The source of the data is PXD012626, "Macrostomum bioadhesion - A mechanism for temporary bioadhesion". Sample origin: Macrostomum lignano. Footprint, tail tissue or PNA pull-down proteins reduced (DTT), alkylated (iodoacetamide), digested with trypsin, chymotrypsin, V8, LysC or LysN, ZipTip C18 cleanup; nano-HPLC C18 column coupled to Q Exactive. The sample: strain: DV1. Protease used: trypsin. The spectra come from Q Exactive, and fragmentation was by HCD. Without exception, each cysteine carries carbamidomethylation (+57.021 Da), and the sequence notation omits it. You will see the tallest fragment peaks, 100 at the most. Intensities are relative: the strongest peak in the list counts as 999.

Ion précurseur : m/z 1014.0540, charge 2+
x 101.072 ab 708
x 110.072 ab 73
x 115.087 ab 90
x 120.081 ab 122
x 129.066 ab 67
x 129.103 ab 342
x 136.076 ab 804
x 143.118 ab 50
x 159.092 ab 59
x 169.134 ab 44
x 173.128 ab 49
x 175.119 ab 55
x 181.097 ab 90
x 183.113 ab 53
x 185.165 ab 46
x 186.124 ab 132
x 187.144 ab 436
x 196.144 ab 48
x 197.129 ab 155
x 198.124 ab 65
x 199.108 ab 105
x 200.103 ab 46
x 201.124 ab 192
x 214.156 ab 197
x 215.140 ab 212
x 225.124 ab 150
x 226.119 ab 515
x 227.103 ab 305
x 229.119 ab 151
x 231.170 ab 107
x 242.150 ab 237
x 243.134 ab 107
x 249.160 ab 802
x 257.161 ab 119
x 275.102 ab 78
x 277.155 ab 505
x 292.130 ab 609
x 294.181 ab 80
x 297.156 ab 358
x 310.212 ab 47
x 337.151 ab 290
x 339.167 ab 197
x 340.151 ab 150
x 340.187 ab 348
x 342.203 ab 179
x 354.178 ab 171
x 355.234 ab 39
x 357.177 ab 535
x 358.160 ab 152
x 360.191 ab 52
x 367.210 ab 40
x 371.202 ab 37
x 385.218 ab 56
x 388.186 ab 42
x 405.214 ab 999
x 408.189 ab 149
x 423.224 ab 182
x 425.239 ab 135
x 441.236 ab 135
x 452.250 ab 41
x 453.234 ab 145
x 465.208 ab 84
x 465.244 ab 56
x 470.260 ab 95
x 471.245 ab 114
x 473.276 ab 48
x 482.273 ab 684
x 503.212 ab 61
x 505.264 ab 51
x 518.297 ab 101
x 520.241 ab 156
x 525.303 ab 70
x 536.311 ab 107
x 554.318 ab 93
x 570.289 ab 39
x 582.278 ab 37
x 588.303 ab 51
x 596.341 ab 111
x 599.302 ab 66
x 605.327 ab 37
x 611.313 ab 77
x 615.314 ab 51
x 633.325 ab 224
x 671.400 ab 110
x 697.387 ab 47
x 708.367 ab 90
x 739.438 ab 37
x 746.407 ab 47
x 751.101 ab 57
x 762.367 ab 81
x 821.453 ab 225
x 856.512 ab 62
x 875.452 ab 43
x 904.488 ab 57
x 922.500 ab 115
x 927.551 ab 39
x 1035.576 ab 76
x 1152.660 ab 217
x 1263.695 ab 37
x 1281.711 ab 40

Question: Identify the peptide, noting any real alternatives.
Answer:
1. LYQLDIEPQAGKPEITIV: 99%

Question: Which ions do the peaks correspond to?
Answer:
231.170 → y2
671.400 → y6
856.512 → y8
927.551 → y9
1152.660 → y11
1281.711 → y12
277.155 → b2
405.214 → b3
518.297 → b4
633.325 → b5
746.407 → b6
875.452 → b7
1263.695 → y12-H2O
388.186 → b3-NH3
615.314 → b5-H2O
249.160 → a2
605.327 → a5
257.161 → internal AGK
297.156 → internal PQA
340.151 → internal DIE-H2O
340.187 → internal IEP
342.203 → internal LDI
354.178 → internal PQAG
357.177 → internal QLD
358.160 → internal DIE
385.218 → internal QAGK
441.236 → internal PEIT
470.260 → internal QLDI
471.245 → internal LDIE
482.273 → internal PQAGK
520.241 → internal YQLD
554.318 → internal PEITI
101.072 → imm. Q
136.076 → imm. Y